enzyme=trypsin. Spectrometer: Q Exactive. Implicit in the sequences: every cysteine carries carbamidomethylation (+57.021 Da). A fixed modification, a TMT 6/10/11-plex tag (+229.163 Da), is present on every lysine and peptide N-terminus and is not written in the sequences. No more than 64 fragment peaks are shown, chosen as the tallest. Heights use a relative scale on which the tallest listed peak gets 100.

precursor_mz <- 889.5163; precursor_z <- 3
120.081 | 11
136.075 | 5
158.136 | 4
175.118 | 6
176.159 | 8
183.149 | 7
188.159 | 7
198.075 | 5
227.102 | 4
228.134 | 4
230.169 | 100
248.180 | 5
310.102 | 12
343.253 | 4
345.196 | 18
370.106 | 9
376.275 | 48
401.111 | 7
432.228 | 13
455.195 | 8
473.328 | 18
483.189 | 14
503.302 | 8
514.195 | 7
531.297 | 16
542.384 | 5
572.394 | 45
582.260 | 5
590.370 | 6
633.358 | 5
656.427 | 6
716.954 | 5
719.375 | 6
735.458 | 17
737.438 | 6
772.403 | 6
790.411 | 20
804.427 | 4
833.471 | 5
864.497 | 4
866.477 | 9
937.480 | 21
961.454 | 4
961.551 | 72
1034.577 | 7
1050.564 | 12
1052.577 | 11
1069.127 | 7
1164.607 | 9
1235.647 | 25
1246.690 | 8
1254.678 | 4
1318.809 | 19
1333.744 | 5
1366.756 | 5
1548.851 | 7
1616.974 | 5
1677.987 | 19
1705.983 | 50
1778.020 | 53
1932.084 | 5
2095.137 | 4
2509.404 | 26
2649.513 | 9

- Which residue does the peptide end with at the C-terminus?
  That is lysine (K).

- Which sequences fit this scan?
  DSVSTAFINALKPEYPVK
Confidence in the match: 99%
Other possibilities: none

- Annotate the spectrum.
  {"230.169": "cleaved tag", "961.551": "y6", "1705.983": "b12", "376.275": "y1", "572.394": "y3", "1235.647": "b10", "937.480": "b7", "790.411": "b6", "1318.809": "y7", "1677.987": "a12", "345.196": "b1", "735.458": "y4", "531.297": "b3", "432.228": "b2", "1050.564": "b8", "120.081": "immonium F", "1164.607": "b9", "503.302": "a3", "719.375": "b5", "772.403": "b6-H2O", "656.427": "NALK internal", "1616.974": "y10", "542.384": "ALK internal", "1932.084": "b14", "136.075": "immonium Y", "864.497": "y5", "227.102": "PE internal", "228.134": "IN internal", "2095.137": "b15"}

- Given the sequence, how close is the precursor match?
  The theoretical m/z is 889.5173, which gives an error of -1.1 ppm.

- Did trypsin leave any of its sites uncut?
  No missed cleavages.

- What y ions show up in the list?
  y1, y3, y4, y5, y6, y7 and y10.